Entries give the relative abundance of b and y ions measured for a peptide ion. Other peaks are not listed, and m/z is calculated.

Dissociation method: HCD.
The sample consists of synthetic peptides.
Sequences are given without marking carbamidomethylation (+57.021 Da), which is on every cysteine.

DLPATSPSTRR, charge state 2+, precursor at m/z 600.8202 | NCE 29
175.119 5 y1
229.118 2 b2
308.680 1 y5²⁺
326.171 2 b3
352.196 1 y6²⁺
397.208 1 b4
402.720 1 y7²⁺
438.238 1 y8²⁺
486.765 61 y9²⁺
543.307 100 y10²⁺
616.353 4 y5
703.385 2 y6
804.432 2 y7
875.469 1 y8
972.522 2 y9
1026.521 3 b10

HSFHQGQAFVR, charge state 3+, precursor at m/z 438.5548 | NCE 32
175.119 51 y1
225.098 32 b2
255.116 17 b4²⁺
274.187 21 y2
319.146 36 b5²⁺
347.656 19 b6²⁺
372.167 39 b3
411.686 18 b7²⁺
421.256 40 y3
447.204 17 b8²⁺
471.749 30 y8²⁺
492.293 71 y4
509.226 49 b4
520.738 14 b9²⁺
545.283 7 y9²⁺
588.799 19 y10²⁺
620.352 32 y5
677.373 100 y6
805.432 38 y7

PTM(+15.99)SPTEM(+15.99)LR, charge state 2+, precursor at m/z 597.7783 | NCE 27
175.119 6 y1
199.108 41 b2
288.203 2 y2
346.143 19 b3
381.694 11 y6²⁺
425.210 2 y7²⁺
433.175 27 b4
435.238 6 y3
498.728 18 y8²⁺
549.252 37 y9²⁺
564.281 3 y4
665.329 6 y5
762.381 100 y6
849.413 91 y7
907.354 1 b8
996.449 56 y8
1097.497 24 y9

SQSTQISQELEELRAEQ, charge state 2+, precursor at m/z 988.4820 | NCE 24
147.076 3 y1
216.098 34 b2
276.119 3 y2
303.130 13 b3
347.156 6 y3
404.178 7 b4
503.257 48 y4
532.236 23 b5
616.341 22 y5
645.320 43 b6
732.352 7 b7
745.384 31 y6
786.897 3 y13²⁺
815.408 14 b14²⁺
837.421 5 y14²⁺
850.926 12 b15²⁺
860.411 7 b8
874.427 30 y7
880.937 8 y15²⁺
915.447 33 b16²⁺
944.966 3 y16²⁺
987.511 29 y8
989.453 13 b9
1102.537 9 b10
1116.553 24 y9
1231.580 10 b11
1244.612 22 y10
1331.644 100 y11
1360.623 8 b12
1444.728 33 y12
1473.707 10 b13
1572.786 13 y13
1629.808 6 b14
1673.834 6 y14
1700.845 2 b15
1760.866 12 y15

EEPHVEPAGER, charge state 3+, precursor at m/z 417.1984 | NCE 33
175.119 40 y1
181.095 4 y3²⁺
259.092 5 b2
265.140 36 y5²⁺
304.162 7 y2
361.183 100 y3
432.220 66 y4
447.725 34 y8²⁺
496.251 23 y9²⁺
529.273 91 y5
658.315 18 y6
757.384 27 y7
894.443 3 y8

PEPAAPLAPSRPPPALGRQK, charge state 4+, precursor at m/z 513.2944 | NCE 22
147.113 1 y1
227.103 33 b2
301.193 1 y5²⁺
395.193 1 b4
435.258 6 y12³⁺
458.937 2 y13³⁺
466.230 5 b5
488.294 1 y4
528.983 10 y15³⁺
544.298 1 b11²⁺
552.662 5 y16³⁺
563.282 1 b6
576.341 1 y17³⁺
601.378 1 y5
608.692 100 y18³⁺
641.351 1 b13²⁺
651.706 1 y19³⁺
652.383 22 y12²⁺
676.366 4 b7
687.902 5 y13²⁺
725.396 1 b15²⁺
744.444 1 y14²⁺
747.404 1 b8
792.970 6 y15²⁺
828.489 2 y16²⁺

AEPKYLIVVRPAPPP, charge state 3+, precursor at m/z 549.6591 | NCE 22
116.071 6 y1
201.087 3 b2
213.123 11 y2
310.176 8 y3
408.237 1 b7²⁺
585.356 3 b10²⁺
634.367 2 y6
669.401 100 b12²⁺
702.382 4 b6
717.927 18 b13²⁺
723.945 4 y13²⁺
733.436 2 y7
832.504 2 y8

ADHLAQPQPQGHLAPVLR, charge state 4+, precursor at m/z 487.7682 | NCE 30
175.119 4 y1
242.666 2 y4²⁺
254.629 1 b5²⁺
288.203 1 y2
318.659 3 b6²⁺
324.130 13 b3
363.217 2 y10³⁺
367.185 8 b7²⁺
387.271 1 y3
403.256 4 y7²⁺
431.214 3 b8²⁺
431.767 6 y8²⁺
437.214 14 b4
438.254 4 y12³⁺
484.324 18 y4
495.796 4 y9²⁺
508.251 19 b5
544.322 100 y10²⁺
555.361 17 y5
636.310 40 b6
656.878 7 y12²⁺
668.445 15 y6
733.363 4 b7
805.504 4 y7
861.421 1 b8
862.526 16 y8
990.584 2 y9
1087.637 5 y10

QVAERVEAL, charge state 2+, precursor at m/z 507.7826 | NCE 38
132.102 23 y1
203.139 11 y2
228.134 4 b2
299.171 1 b3
406.717 1 b7²⁺
442.235 10 b8²⁺
584.315 1 b5
587.351 10 y5
683.383 1 b6
716.394 14 y6
787.431 100 y7
812.426 3 b7
883.463 1 b8
886.499 10 y8

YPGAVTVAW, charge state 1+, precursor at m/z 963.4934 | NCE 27
205.097 5 y1
261.123 8 b2
276.134 17 y2
318.145 10 b3
375.203 3 y3
389.182 52 b4
476.250 5 y4
488.250 100 b5
589.298 67 b6
688.366 100 b7
759.404 73 b8
800.430 18 y8

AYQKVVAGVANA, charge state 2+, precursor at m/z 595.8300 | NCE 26
204.098 78 y2
235.108 25 b2
275.135 47 y3
363.166 16 b3
374.203 3 y4
409.232 12 b8²⁺
431.225 12 y5
458.766 44 b9²⁺
478.780 4 y10²⁺
491.261 7 b4
494.285 23 b10²⁺
502.262 21 y6
551.306 5 b11²⁺
560.311 2 y11²⁺
590.330 30 b5
601.330 5 y7
689.398 57 b6
700.399 2 y8
760.435 50 b7
817.457 88 b8
828.494 12 y9
916.525 100 b9
956.552 14 y10
987.562 79 b10

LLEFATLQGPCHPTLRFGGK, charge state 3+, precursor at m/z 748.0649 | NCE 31
147.113 9 y1
227.175 100 b2
261.156 9 y3
356.218 37 b3
408.224 7 y4
438.259 4 y8²⁺
506.788 4 y9²⁺
564.325 8 y5
635.330 24 y11²⁺
663.840 65 y12²⁺
675.371 7 b6
677.409 5 y6
727.870 24 y13²⁺
784.412 39 y14²⁺
834.936 72 y15²⁺
870.454 84 y16²⁺
875.510 55 y8
943.988 76 y17²⁺
1008.510 91 y18²⁺
1012.569 11 y9
1065.052 14 y19²⁺
1269.652 11 y11
1326.674 25 y12
1454.732 11 y13